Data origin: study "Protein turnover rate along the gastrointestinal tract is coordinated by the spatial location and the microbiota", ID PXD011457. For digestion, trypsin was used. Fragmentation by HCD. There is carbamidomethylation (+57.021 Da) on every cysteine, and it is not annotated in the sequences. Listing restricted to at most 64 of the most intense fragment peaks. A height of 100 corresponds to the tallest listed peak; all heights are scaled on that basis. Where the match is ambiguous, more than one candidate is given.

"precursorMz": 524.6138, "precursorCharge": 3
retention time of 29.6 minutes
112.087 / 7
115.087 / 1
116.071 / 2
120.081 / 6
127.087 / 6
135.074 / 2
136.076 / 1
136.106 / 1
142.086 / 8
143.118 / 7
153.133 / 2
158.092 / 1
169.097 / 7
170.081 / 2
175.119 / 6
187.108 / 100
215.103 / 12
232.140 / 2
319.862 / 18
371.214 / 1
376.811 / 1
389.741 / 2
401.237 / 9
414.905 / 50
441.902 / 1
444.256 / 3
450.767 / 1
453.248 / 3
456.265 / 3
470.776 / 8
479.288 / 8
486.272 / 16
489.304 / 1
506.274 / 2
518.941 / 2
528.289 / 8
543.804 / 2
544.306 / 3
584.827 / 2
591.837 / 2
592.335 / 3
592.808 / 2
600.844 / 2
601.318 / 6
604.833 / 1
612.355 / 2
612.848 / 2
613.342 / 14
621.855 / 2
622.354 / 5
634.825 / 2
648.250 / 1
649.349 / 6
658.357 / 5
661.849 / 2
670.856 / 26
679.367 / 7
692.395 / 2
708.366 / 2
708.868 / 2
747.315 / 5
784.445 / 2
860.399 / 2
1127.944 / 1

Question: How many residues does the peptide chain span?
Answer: 15 residues in total.

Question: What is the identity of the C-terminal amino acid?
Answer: It is arginine (R).

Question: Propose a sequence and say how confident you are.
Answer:
* DVDGLDRTAGAIRGR [99%]

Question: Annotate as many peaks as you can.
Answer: 112.087 is R-NH3 immonium | 158.092 is y1-NH3 | 175.119 is y1 | 187.108 is a2 | 215.103 is b2 | 232.140 is y2 | 371.214 is y3-NH3 | 401.237 is y8(2+) | 414.905 is y12(3+) | 453.248 is y13(3+) | 470.776 is y9-NH3(2+) | 479.288 is y9(2+) | 486.272 is y14(3+) | 518.941 is precursor-NH3(3+) | 528.289 is y10-NH3(2+) | 584.827 is y11-NH3(2+) | 612.355 is y6-NH3 | 612.848 is y12-H2O(2+) | 613.342 is y12-NH3(2+) | 621.855 is y12(2+) | 661.849 is b13-H2O(2+) | 670.856 is b13(2+) | 679.367 is y13(2+) | 784.445 is y8-NH3